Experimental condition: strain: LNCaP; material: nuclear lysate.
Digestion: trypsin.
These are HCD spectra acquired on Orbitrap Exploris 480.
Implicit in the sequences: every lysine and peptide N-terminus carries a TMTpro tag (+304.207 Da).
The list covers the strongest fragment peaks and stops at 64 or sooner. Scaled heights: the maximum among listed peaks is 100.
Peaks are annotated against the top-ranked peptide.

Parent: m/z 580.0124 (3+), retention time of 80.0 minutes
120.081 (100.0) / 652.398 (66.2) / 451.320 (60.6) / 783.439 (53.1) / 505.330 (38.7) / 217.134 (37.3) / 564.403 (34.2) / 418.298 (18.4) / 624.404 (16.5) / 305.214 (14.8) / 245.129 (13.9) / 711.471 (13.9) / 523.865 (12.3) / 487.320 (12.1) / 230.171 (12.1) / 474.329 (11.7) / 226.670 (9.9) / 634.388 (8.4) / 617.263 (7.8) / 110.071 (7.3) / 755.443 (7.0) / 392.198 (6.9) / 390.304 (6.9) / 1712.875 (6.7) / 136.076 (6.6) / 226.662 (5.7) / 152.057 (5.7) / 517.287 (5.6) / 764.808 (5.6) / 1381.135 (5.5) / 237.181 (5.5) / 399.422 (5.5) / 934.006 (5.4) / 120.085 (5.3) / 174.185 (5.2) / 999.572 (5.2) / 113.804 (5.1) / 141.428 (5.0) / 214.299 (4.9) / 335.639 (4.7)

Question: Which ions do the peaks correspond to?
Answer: 120.08 (imm(F)) | 652.40 (b3) | 451.32 (y1) | 783.44 (b4) | 505.33 (b2) | 217.13 (int PF-CO) | 564.40 (y2) | 418.30 (b1) | 624.40 (a3) | 305.21 (intact tag) | 245.13 (int PF) | 711.47 (y3) | 487.32 (b2-H2O) | 634.39 (b3-H2O) | 755.44 (a4) | 392.20 (int PFF) | 390.30 (a1)

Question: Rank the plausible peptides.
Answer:
  LSFMPFFLK: very strong